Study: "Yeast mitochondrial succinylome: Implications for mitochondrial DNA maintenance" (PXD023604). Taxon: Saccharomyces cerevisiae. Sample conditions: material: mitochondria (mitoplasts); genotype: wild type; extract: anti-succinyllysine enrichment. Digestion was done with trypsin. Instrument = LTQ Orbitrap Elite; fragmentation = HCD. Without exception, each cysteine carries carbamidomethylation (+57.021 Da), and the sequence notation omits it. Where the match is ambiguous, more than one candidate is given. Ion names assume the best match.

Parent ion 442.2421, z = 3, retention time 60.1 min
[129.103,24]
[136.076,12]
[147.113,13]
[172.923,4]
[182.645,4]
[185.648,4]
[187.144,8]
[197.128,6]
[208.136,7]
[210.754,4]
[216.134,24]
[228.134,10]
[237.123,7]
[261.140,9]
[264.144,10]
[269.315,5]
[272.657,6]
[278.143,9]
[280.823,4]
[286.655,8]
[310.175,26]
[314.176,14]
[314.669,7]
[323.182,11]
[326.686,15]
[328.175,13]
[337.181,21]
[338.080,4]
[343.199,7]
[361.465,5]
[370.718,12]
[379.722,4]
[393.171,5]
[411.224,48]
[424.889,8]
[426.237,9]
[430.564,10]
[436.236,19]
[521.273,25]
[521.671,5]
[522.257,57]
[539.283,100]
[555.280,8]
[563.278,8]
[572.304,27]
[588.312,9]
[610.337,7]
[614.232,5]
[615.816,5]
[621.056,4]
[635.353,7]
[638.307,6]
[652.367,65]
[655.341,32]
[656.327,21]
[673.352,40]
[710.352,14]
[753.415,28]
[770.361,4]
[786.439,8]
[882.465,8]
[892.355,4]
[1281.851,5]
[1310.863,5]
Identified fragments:
147.11 y1
310.18 y2
411.22 y3
539.28 y4
652.37 y5
326.69 y5(2+)
753.42 y6
882.47 y7
216.13 b2
572.30 b5
286.66 b5(2+)
673.35 b6
337.18 b6(2+)
786.44 b7
129.10 y1-H2O
521.27 y4-H2O
522.26 y4-NH3
261.14 y4-H2O(2+)
610.34 y10-H2O(2+)
426.24 b4-NH3
555.28 b5-NH3
278.14 b5-NH3(2+)
655.34 b6-H2O
656.33 b6-NH3
328.18 b6-H2O(2+)
436.24 p-H2O(3+)
228.13 internal-VQ
343.20 internal-TLQ
136.08 imm Y
Likeliest peptide: SKVQETLQTYK (secure)
Modifications: none
Elemental formula: C58H97N15O20
Precursor mass error: +0.8 ppm
Backbone bonds with an ion: 8 of 10
Source protein: ATP synthase subunit beta, mitochondrial (ATP2, P00830)
Measured neutral mass: 1323.704 Da
Termini: one end was not made by the enzyme
Stretches of unproven order: S1-K2, V3-Q4